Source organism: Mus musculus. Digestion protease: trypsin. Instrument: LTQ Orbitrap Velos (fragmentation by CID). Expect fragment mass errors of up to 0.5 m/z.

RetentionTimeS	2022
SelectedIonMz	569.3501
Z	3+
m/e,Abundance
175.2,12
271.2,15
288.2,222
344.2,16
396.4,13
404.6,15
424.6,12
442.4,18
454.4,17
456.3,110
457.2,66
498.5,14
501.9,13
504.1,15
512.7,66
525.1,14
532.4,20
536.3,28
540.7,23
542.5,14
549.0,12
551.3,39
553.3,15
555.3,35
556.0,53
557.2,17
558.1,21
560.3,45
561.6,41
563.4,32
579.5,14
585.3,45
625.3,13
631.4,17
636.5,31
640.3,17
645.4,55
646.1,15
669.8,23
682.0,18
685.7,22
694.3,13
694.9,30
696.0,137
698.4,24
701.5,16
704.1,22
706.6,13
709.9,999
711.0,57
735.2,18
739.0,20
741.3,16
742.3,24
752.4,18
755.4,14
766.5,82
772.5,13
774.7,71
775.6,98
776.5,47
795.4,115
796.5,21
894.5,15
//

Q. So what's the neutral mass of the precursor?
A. 1705.028 Da, from (m/z − 1.00728) × 3.

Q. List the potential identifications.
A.
1. (+229.16)-NIIQGRPLPAELR [99%]

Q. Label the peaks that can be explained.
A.
* 288.2 = y2
* 456.3 = b6++
* 585.3 = y5
* 636.5 = b10-H2O++
* 645.4 = b10++
* 709.9 = b11++
* 766.5 = b12++
* 795.4 = y7
* 796.5 = y7 isotope